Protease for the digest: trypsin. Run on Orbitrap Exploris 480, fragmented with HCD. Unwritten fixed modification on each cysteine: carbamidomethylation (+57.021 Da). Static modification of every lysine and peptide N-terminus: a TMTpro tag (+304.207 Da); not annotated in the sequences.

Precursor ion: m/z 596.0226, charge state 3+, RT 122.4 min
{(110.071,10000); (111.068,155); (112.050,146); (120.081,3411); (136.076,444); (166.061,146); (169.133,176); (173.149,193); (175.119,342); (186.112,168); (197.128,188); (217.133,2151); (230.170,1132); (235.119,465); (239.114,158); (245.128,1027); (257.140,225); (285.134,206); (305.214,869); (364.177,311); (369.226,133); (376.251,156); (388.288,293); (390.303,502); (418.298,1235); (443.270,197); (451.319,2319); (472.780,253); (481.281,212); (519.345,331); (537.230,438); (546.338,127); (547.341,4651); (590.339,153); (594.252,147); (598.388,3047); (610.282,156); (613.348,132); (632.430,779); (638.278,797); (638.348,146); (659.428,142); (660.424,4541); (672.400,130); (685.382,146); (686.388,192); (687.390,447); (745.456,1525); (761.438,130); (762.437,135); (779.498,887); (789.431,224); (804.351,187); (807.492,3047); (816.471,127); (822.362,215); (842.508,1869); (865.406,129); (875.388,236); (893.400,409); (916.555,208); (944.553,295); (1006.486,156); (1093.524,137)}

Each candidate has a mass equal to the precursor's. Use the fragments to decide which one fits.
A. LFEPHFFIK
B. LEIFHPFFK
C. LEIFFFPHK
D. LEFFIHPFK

B fits best. b and y ion matches: 2 for A, 10 for B, 5 for C and 4 for D.

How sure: 99%
Peak annotations: y1 (451.319); y2 (598.388); y3 (745.456); y4 (842.508); b1 (418.298); b2 (547.341); b3 (660.424); b4 (807.492); b5 (944.553); b5++ (472.780); a1 (390.303); a2 (519.345); a3 (632.430); a4 (779.498); a5 (916.555); int(PF-CO) (217.133); int(HP) (235.119); int(PF) (245.128); int(FH-CO) (257.140); int(FH) (285.134); Imm-H (110.071); Imm-F (120.081); cleaved tag (305.214)